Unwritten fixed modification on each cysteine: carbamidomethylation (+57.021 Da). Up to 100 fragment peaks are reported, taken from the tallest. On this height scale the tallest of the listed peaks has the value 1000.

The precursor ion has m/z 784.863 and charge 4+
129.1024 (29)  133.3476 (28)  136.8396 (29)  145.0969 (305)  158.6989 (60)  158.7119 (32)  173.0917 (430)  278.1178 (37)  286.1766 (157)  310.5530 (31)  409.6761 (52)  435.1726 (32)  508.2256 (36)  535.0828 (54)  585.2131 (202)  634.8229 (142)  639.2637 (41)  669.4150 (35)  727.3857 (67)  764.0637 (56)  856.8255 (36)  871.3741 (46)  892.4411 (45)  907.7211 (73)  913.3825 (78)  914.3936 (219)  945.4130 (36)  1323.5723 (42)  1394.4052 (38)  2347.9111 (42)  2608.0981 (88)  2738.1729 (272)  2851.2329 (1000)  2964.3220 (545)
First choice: TALLESDEHTCPTCHQNDVSPDALIANK
Chance of being right: 60%
Fragment annotation: y25 (2851.2329), y26 (2964.3220), b2 (173.0917), a2 (145.0969), y24 (2738.1729), b3 (286.1766), y24+++ (913.3825), y7-NH3 (727.3857), y1-H2O (129.1024)

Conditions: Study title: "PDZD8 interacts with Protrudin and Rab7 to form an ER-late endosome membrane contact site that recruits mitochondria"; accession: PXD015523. The sample was prepared from Homo sapiens. Conditions of this sample: strain: HCT116; material: cells; treatment: DSP crosslinking; extract: immunoprecipitation, on-bead tryptic digest. Protease used: trypsin. The data come from Q Exactive Plus. Fragments with a clear isotope pattern were recalculated as singly charged ions.